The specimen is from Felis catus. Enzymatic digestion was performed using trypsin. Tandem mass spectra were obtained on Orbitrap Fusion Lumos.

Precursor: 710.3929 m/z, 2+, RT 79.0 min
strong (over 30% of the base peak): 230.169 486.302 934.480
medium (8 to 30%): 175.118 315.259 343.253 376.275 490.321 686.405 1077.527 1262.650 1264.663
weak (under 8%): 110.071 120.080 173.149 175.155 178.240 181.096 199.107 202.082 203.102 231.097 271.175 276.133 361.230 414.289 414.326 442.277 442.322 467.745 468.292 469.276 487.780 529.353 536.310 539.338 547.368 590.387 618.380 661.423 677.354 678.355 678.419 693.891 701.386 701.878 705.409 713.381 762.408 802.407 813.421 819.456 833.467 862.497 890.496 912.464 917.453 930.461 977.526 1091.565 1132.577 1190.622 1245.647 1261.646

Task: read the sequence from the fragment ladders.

Neutral precursor mass: 1418.771 Da, from m/z 710.3929 at charge 2+.

y series, C-terminal residue first, counted from water plus a proton (19.018):
y1 175.118: +156.100 = R
y(n) 486.302: +311.184 = a gap of unknown composition
y(n) 802.407: +316.105 = a gap of unknown composition
y(n) 930.461: +128.054 = Q
y(n) 1077.527: +147.066 = F
From the last y ion to the whole peptide (MH+): 342.25 = L/I with the terminal +229.16

b series, reading in from the N-terminus, initial value a proton (1.007):
b1 343.253: +342.246 = L/I with the terminal +229.16
b2 490.321: +147.068 = F
b3 618.380: +128.059 = Q
b4 705.409: +87.029 = S
b5 819.456: +114.047 = N
b6 934.480: +115.024 = D
b8 1132.577: +198.097 = a gap that could be P + T
Taking water and the last b ion from MH+ leaves 269.19 = a gap that could be L/I + R

From b 1132.577, y 175.118 and the neutral mass: 113.09 = L/I

These steps get as far as (tmt)-LFQSND[198.097]LR, leaving the gaps open. L stands for leucine or isoleucine, which have the same mass.

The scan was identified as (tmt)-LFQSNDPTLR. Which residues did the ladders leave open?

PT weighs 198.100, for the gap of 198.097.
The peptide's calculated mass is 1418.772 Da.

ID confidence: 99%
What each peak is: 486.302 -> y4 | 934.480 -> b6 | 230.169 -> whole tag | 343.253 -> b1 | 175.118 -> y1 | 315.259 -> a1 | 490.321 -> b2 | 1077.527 -> y9 | 469.276 -> y4-NH3 | 618.380 -> b3 | 819.456 -> b5 | 468.292 -> y4-H2O | 1132.577 -> b8 | 271.175 -> y2-NH3 | 917.453 -> b6-NH3 | 705.409 -> b4 | 930.461 -> y8 | 590.387 -> a3 | 120.080 -> imm F | 199.107 -> int. PT | 181.096 -> int. PT-H2O | 701.878 -> prec-NH3^2 | 802.407 -> y7 | 276.133 -> int. FQ | 701.386 -> prec-H2O^2 | 202.082 -> int. SN